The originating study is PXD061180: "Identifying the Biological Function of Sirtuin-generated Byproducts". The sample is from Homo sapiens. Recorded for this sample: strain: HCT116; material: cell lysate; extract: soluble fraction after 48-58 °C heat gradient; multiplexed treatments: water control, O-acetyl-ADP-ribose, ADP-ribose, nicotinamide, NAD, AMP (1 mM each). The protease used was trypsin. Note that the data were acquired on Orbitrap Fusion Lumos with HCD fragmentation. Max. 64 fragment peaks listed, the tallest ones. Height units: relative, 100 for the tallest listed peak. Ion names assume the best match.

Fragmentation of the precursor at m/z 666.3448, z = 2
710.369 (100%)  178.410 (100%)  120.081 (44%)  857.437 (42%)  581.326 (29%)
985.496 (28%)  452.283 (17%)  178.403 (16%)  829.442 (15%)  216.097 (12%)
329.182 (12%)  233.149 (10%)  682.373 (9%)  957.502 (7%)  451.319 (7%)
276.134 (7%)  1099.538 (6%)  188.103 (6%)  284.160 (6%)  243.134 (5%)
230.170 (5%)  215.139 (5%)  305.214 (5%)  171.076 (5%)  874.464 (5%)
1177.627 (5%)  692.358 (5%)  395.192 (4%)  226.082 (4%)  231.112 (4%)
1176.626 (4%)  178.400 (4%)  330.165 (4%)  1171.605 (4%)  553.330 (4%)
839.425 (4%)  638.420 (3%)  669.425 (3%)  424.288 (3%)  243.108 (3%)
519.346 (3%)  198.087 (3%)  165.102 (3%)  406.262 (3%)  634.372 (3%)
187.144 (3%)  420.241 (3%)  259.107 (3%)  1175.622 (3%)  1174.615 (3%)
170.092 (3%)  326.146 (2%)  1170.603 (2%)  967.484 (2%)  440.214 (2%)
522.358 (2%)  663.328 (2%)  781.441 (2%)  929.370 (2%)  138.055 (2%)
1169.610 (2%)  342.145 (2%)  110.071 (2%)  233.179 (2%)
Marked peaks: 120.081 [Imm-F] | 188.103 [internal NT-CO] | 198.087 [internal NT-H2O] | 215.139 [y2-H2O] | 216.097 [internal NT] | 233.149 [y2] | 243.108 [internal QN] | 276.134 [internal FQ] | 305.214 [intact tag] | 329.182 [y3-H2O] | 330.165 [y3-NH3] | 424.288 [a1] | 452.283 [b1] | 553.330 [a2] | 581.326 [b2] | 682.373 [a3] | 692.358 [b3-H2O] | 710.369 [b3] | 829.442 [a4] | 839.425 [b4-H2O] | 857.437 [b4] | 957.502 [a5] | 967.484 [b5-H2O] | 985.496 [b5] | 1099.538 [b6]
Proposed sequence: [+304.2071]-FEEFQNTL
Probability: 0.99
Formula: C55[13C]7H91N11[15N]2O19; Share of listed intensity explained: 62%; Bond coverage: 6 of 7; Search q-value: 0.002; Organism: Homo sapiens; Observed mass: 1330.675 Da; Termini: one end was not made by the enzyme